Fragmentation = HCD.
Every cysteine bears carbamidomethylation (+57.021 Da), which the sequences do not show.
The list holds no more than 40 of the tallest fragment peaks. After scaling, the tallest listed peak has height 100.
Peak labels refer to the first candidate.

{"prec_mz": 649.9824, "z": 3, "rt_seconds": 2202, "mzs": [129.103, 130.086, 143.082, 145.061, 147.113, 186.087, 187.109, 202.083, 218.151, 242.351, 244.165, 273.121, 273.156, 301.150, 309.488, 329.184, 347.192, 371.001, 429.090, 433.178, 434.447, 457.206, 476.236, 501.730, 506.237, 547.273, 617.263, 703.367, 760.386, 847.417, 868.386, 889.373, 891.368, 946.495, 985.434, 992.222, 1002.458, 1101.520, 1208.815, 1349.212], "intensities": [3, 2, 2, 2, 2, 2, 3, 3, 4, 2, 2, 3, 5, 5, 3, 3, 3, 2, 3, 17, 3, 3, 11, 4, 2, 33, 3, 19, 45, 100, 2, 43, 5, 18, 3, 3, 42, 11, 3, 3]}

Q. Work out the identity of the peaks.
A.
- 847.417: y9+
- 760.386: y8+
- 889.373: b9+
- 1002.458: b10+
- 547.273: y5+
- 703.367: y7+
- 946.495: y10+
- 433.178: b4+
- 476.236: y4+
- 1101.520: b11+
- 301.150: int(VSGG)
- 218.151: y2+
- 985.434: b10-NH3+
- 347.192: y3+
- 617.263: b6+
- 457.206: int(PSSGQ)
- 129.103: y1-H2O+
- 187.109: int(VS)
- 273.121: int(SGQ)
- 329.184: y3-H2O+
- 202.083: int(SGG)
- 147.113: y1+
- 145.061: int(SG)
- 130.086: y1-NH3+
- 186.087: int(GQ)

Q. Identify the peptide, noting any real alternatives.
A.
  IGM[Oxidation]DPSSGQLVSGGVAEEAK [very high, 99%]

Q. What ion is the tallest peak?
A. m/z: 847.417 | Ion: y9+ | Description: the last 9 residues (SGGVAEEAK), charge 1+

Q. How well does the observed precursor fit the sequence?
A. Theory gives m/z 649.9825; the error is then -0.1 ppm.

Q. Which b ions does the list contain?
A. b4, b6, b9, b10 and b11.